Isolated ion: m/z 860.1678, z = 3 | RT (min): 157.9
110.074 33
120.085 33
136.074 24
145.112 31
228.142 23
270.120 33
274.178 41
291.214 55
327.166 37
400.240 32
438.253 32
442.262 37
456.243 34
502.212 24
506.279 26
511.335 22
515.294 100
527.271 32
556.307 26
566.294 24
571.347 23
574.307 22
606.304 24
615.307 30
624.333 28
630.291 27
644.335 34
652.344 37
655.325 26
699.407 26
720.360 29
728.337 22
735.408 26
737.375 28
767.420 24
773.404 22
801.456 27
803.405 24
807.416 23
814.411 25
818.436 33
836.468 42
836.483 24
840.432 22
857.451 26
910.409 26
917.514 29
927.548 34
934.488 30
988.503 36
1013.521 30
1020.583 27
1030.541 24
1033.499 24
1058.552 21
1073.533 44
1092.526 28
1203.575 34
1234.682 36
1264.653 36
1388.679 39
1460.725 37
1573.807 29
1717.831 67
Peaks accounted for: 110.07 [immonium H] | 136.07 [immonium Y] | 818.44 [y7+] | 917.51 [y8+] | 927.55 [y15++] | 1020.58 [y16++] | 1234.68 [y11+]
Leading candidate: (itraq4)-IAPLWPLK(itraq4)HFVAVNPYVGLR
How sure: 90%
Mods: an iTRAQ 4-plex tag on the N-terminus and an iTRAQ 4-plex tag on K8; Molecular formula: C121[13C]6H196N30[15N]2O25; Monoisotopic mass: 2577.5191 Da; Precursor mass error: -14.6 ppm; Bond coverage: 5 of 19; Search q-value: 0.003; From protein: Probable inorganic carbon transporter subunit DabA (dabA, B5ERS0); Species: Acidithiobacillus ferrooxidans; Measured neutral mass: 2577.482 Da

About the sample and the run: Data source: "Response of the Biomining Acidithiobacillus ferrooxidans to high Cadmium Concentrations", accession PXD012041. Organism(s): Acidithiobacillus ferrooxidans ATCC 53993. Conditions of this sample: strain: ATCC 53993; material: cells; itraq mix: control (114), adapted to 100 mM CdSO4 (115), 60 min shock in 75 mM CdSO4 (116). Protein cleavage by trypsin. Instrument of acquisition: TripleTOF 5600.